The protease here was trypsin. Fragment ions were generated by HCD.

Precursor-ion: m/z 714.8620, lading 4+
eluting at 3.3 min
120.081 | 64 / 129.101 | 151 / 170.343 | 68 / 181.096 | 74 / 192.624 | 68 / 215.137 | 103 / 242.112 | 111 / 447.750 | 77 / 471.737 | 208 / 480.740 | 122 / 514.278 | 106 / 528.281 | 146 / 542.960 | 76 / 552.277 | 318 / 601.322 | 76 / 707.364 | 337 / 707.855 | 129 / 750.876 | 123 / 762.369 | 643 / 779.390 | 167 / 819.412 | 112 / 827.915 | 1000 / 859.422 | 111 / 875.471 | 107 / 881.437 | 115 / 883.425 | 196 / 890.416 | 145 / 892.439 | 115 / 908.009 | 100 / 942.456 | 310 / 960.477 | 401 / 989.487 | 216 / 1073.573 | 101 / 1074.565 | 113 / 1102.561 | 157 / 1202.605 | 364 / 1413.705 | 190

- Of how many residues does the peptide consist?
  It contains 26 residues.

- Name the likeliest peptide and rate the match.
  TIREFDPTLEPGSPDVIVQKGEDGEK (very strong, 99%)

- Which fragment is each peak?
    890.416 y8
  989.487 y9
  1102.561 y10
  601.322 y11++
  1413.705 y13
  707.364 y13++
  750.876 y14++
  779.390 y15++
  827.915 y16++
  552.277 y16+++
  892.439 y17++
  881.437 y24+++
  215.137 b2
  762.369 b6
  859.422 b7
  960.477 b8
  480.740 b8++
  1073.573 b9
  1202.605 b10
  129.101 y1-H2O
  819.412 y16-NH3++
  883.425 y17-H2O++
  942.456 b8-H2O
  471.737 b8-H2O++
  528.281 b9-H2O++
  242.112 internal PGS
  120.081 Imm-F

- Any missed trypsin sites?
  2, C-terminal to R3 and K20.

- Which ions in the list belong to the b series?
  b2, b6, b7, b8, b9 and b10.

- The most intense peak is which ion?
  Assignment for m/z 827.915: y16++, i.e. the last 16 residues (PGSPDVIVQKGEDGEK), charge 2+.